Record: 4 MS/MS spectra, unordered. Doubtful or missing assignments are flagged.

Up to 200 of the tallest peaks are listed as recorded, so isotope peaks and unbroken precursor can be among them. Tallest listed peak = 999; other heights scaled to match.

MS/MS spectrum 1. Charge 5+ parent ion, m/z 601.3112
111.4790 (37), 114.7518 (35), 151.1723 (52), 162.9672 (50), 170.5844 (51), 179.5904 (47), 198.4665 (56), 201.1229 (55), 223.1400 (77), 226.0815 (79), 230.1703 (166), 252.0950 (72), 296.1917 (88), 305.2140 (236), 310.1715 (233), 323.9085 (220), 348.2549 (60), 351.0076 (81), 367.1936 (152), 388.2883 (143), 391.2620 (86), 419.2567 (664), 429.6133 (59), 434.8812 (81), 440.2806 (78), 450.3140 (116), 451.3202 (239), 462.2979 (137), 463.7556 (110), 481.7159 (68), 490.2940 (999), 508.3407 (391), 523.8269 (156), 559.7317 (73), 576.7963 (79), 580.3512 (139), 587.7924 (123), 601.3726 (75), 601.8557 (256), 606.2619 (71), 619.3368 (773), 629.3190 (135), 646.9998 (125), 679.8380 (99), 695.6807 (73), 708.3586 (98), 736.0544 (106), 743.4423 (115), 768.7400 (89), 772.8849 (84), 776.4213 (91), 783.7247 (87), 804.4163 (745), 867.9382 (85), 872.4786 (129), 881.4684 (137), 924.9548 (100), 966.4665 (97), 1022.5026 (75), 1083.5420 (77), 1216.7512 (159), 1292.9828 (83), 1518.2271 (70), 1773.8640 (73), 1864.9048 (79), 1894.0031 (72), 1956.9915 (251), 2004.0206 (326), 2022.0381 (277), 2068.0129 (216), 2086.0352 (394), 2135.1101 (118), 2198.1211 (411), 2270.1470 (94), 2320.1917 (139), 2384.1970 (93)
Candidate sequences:
1. [TMTpro]-NAENAIEALK[TMTpro]EYEPEM[Oxidation]GK[TMTpro] and a calcium ion in place of two protons (+37.947 Da), position not fixed by the fragments (prob. 0.75)
2. [TMTpro]-NAENAIEALK[TMTpro]EYEP[Oxidation]EMGK[TMTpro] with a calcium ion in place of two protons (+37.947 Da) (unlocalised) (prob. 0.15)
Peak labels (best match):
451.3202  y1+
508.3407  y2+
881.4684  y5+
606.2619  y7++
629.3190  y10+++
1956.9915  y11+
2086.0352  y12+
2270.1470  y14+
2384.1970  y15+
419.2567  b1+
490.2940  b2+
619.3368  b3+
804.4163  b5+
2022.0381  y12-CH4SO+
2068.0129  y12-H2O+
2135.1101  y13-CH4SO+
2320.1917  y15-CH4SO+
391.2620  a1+
462.2979  a2+
776.4213  a5+
305.2140  cleaved tag

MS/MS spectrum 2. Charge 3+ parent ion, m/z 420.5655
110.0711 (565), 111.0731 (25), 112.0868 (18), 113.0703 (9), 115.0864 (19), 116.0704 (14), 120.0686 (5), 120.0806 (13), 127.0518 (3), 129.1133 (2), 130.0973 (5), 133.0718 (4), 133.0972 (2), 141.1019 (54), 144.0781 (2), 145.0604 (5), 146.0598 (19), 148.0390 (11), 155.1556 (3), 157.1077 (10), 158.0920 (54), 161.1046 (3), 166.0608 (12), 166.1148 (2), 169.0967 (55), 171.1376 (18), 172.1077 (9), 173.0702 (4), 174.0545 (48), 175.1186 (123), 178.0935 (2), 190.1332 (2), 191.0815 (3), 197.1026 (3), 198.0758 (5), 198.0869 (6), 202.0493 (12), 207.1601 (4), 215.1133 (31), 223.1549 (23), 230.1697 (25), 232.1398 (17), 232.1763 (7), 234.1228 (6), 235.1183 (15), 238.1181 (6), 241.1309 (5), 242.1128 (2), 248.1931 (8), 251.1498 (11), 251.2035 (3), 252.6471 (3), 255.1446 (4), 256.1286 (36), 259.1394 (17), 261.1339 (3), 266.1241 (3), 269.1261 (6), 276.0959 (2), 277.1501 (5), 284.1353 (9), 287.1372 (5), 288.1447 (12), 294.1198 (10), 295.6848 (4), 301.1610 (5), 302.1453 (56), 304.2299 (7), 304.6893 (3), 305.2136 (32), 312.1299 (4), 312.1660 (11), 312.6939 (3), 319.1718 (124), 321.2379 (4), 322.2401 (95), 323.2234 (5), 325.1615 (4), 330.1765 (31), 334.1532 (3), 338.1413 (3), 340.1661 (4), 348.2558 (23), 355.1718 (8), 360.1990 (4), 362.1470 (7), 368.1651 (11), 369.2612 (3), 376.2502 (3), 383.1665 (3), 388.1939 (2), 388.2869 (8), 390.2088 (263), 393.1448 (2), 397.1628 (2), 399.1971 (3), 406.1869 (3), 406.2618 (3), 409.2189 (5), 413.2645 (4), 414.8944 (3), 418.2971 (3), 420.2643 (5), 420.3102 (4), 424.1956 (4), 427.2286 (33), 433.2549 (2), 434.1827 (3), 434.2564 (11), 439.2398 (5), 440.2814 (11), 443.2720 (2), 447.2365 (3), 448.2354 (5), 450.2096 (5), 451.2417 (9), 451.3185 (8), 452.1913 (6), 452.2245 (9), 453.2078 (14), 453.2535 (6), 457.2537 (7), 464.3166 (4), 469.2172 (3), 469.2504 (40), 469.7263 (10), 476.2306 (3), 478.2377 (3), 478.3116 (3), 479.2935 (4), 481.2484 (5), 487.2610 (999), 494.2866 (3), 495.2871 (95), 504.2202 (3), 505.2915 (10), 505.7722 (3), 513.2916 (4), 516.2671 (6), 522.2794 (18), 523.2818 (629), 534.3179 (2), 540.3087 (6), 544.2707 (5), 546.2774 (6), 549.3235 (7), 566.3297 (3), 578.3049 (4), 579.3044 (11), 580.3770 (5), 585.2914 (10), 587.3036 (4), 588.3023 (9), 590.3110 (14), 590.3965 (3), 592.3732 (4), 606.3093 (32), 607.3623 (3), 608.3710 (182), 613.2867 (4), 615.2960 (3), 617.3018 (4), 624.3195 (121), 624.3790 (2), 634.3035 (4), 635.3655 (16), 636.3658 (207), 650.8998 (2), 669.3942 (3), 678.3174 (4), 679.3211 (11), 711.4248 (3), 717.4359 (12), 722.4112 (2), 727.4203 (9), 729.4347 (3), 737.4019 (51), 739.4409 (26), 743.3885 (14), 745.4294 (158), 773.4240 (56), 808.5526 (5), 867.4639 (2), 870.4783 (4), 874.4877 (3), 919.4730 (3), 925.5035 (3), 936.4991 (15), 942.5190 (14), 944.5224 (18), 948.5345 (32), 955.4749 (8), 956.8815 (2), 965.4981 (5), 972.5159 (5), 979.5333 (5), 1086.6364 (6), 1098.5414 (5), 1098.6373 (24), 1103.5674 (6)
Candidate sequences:
1. [TMTpro]-W[Dioxidation]IHPASGR (prob. 0.90)
Peak labels:
175.1186  y1+
232.1398  y2+
319.1718  y3+
390.2088  y4+
487.2610  y5+
624.3195  y6+
737.4019  y7+
523.2818  b1+
636.3658  b2+
773.4240  b3+
870.4783  b4+
157.1077  y1-H2O+
158.0920  y1-NH3+
215.1133  y2-NH3+
301.1610  y3-H2O+
302.1453  y3-NH3+
469.2504  y5-H2O+
606.3093  y6-H2O+
360.1990  y7-H2O++
505.7722  b6-H2O++
495.2871  a1+
608.3710  a2+
745.4294  a3+
141.1019  int. PA-CO
145.0604  int. SG
169.0967  int. PA
223.1549  int. IH-CO
235.1183  int. HP
238.1181  int. PAS-H2O
251.1498  int. IH
256.1286  int. PAS
110.0711  H immonium
112.0868  R-NH3 immonium
129.1133  R immonium
305.2136  cleaved tag
111.0731  H immonium 13C

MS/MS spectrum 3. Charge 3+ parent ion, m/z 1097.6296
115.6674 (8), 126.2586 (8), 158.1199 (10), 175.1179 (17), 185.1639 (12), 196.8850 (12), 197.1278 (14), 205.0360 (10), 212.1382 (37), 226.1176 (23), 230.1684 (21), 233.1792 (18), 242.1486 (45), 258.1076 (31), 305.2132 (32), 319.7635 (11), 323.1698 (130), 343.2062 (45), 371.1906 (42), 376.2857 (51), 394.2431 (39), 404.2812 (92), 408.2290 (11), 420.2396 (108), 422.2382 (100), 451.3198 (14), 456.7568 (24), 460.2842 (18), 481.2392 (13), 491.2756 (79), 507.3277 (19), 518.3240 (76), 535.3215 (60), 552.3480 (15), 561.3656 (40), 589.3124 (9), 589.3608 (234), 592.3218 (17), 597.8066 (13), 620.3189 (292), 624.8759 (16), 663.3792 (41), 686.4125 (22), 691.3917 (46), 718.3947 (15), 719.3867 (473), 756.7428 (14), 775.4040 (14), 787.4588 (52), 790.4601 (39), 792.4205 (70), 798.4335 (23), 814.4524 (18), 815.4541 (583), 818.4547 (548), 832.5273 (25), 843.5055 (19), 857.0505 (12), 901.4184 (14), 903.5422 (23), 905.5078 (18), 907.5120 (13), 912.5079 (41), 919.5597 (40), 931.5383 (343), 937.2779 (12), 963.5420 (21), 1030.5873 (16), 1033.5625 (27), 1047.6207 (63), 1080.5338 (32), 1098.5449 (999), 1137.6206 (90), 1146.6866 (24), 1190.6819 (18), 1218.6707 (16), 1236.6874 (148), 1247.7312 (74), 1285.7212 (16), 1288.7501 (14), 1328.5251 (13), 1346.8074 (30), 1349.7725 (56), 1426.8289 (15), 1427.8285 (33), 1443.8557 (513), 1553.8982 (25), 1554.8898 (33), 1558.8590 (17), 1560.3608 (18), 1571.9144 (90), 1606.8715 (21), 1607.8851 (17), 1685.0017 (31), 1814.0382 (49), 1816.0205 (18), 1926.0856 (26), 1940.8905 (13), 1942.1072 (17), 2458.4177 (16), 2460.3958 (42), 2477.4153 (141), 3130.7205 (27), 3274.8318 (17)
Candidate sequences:
1. [TMTpro]-VNAPEPPQVLQELQPVTVQSGK[TMTpro]PAR (prob. 0.99)
Peak labels:
175.1179  y1+
343.2062  y3+
832.5273  y5+
919.5597  y6+
460.2842  y6++
1047.6207  y7+
1146.6866  y8+
1247.7312  y9+
1346.8074  y10+
1443.8557  y11+
1571.9144  y12+
1685.0017  y13+
1814.0382  y14+
1942.1072  y15+
404.2812  b1+
518.3240  b2+
589.3608  b3+
686.4125  b4+
815.4541  b5+
912.5079  b6+
1137.6206  b8+
1236.6874  b9+
1349.7725  b10+
1606.8715  b12+
1030.5873  y7-NH3+
1426.8289  y11-NH3+
1553.8982  y12-H2O+
1554.8898  y12-NH3+
2458.4177  y20-H2O+
798.4335  b5-NH3+
1218.6707  b9-H2O+
376.2857  a1+
561.3656  a3+
787.4588  a5+
197.1278  int. PV
226.1176  int. PQ
242.1486  int. LQ
258.1076  int. QE
323.1698  int. PPQ
371.1906  int. LQE
422.2382  int. PPQV
535.3215  int. PPQVL
663.3792  int. PPQVLQ
305.2132  cleaved tag
1607.8851  b12+ 13C

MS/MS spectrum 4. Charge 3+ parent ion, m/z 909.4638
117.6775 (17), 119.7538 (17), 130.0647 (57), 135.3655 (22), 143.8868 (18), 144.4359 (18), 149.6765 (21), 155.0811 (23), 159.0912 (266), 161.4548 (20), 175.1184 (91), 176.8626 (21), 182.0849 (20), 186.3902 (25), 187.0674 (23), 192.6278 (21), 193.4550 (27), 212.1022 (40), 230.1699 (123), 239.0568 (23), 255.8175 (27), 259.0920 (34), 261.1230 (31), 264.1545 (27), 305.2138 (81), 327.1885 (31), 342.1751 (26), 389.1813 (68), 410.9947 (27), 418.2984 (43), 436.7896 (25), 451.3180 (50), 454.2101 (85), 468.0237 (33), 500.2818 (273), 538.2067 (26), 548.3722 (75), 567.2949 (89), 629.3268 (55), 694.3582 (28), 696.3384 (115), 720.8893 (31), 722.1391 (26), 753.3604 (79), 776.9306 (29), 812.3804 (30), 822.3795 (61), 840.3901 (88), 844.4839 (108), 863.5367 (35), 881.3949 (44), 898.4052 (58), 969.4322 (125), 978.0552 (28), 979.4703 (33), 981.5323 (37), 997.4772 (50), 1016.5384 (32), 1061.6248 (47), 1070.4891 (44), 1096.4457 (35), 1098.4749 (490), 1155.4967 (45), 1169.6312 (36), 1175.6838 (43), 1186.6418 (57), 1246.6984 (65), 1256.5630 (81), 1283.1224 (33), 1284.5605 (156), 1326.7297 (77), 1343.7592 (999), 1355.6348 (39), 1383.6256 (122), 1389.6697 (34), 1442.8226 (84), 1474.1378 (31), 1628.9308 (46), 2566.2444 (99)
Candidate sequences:
1. [+304.2071]-C[+45.9877]LEGSEEWVPANK[+304.2071]EPVER (prob. 0.90)
Peak labels:
175.1184  y1+
500.2818  y4+
629.3268  y5+
1061.6248  y6+
1246.6984  y8+
1343.7592  y9+
1442.8226  y10+
454.2101  b1+
567.2949  b2+
696.3384  b3+
753.3604  b4+
840.3901  b5+
969.4322  b6+
1098.4749  b7+
1284.5605  b8+
1383.6256  b9+
1326.7297  y9-NH3+
822.3795  b5-H2O+
1256.5630  a8+
1355.6348  a9+
259.0920  int. EE
844.4839  int. PANK[+304.2071]E
159.0912  W immonium
305.2138  cleaved tag

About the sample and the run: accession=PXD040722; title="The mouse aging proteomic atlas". Source species: Mus musculus. Enzymatic digestion was performed using trypsin. What were the spectra measured on? Orbitrap Fusion Lumos.